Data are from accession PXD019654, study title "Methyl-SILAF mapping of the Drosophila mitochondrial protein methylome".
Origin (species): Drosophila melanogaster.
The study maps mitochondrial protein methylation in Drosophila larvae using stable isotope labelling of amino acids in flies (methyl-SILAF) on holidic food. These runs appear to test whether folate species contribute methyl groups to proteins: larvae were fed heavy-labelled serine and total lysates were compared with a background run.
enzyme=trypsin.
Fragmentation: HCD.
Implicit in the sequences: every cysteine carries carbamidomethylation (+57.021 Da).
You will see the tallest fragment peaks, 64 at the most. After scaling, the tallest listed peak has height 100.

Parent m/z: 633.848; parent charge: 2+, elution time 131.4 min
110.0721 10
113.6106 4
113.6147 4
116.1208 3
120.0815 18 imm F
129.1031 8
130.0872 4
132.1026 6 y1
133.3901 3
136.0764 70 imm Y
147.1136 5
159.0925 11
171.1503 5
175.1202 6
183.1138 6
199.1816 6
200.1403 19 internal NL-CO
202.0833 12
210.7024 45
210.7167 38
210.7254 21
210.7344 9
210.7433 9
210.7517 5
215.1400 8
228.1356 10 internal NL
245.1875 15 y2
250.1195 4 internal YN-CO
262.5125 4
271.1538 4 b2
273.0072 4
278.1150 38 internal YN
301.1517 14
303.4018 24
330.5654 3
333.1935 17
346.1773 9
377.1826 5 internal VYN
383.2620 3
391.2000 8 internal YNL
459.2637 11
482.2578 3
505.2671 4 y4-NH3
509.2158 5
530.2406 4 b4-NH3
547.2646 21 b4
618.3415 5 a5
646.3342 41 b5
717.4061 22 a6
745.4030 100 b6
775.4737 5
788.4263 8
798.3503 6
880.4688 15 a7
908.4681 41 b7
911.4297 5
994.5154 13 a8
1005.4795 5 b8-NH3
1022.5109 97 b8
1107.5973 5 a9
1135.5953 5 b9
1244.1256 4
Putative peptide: NRFEVVYNLL
Certainty: 0.99
Mods: none
Chemical formula: C59H91N15O16
Monoisotopic mass: 1265.6768 Da
Share of listed intensity explained: 62%
Bond coverage: 7 of 9
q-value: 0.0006
Precursor neutral mass: 1265.681 Da